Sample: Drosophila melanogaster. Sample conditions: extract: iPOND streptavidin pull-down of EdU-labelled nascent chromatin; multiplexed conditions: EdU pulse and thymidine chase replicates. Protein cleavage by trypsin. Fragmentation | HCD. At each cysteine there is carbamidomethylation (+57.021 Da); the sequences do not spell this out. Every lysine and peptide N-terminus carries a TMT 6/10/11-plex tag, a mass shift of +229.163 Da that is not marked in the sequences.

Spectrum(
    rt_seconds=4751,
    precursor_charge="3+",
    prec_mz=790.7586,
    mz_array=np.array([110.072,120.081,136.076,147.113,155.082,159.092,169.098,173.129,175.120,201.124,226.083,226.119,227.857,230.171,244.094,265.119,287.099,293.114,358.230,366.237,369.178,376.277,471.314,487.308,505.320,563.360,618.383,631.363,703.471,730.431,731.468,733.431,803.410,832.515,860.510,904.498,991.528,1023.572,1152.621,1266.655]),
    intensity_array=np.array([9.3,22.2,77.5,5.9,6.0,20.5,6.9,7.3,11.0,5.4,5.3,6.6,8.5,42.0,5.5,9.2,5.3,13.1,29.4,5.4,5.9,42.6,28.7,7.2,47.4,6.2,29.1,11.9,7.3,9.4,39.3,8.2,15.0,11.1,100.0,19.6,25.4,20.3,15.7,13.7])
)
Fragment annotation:
376.28 y1
505.32 y2
733.43 y4
904.50 y6
991.53 y7
358.23 b1
471.31 b2
618.38 b3
731.47 b4
860.51 b5
1023.57 b6
1152.62 b7
1266.66 b8
487.31 y2-H2O
703.47 a4
832.52 a5
173.13 LS-CO internal
201.12 LS internal
226.08 EN-H2O internal
244.09 EN internal
265.12 EY-CO internal
287.10 GND internal
293.11 EY internal
120.08 immonium F
136.08 immonium Y
230.17 cleaved tag
Peptide call: QIFLEYENLSGNDIEK
How sure: near certain
Modifications: only the fixed ones; Precursor error: +0.8 ppm; Intensity explained: 83%; Protein match: Annexin B9 (AnxB9, P22464); Residues: 214-229; Protein's organism: Drosophila melanogaster; Neutral mass: 2369.254 Da; Residues the ladder does not order: G11-N12, D13-I14